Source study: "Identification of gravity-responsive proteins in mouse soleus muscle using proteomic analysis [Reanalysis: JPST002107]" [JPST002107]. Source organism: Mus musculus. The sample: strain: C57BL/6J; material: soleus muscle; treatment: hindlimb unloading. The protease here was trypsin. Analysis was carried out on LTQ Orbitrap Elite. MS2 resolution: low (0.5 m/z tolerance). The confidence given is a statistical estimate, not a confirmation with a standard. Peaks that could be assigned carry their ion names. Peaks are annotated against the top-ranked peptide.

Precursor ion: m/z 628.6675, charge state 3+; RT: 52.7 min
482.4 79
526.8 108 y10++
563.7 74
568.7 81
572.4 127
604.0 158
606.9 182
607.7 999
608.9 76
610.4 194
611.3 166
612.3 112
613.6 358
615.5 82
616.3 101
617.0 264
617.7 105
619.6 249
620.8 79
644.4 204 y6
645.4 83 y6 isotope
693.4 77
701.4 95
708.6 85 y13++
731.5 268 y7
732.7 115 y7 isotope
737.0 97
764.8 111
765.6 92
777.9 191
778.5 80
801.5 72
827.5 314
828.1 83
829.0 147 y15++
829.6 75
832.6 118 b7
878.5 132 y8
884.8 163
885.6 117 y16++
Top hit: [Carbamidomethyl]-GLKLTFDSSFSPNTGKK, 70% / GLK[Carbamidomethyl]LTFDSSFSPNTGKK, 5%
Same sequence; the site is what is uncertain.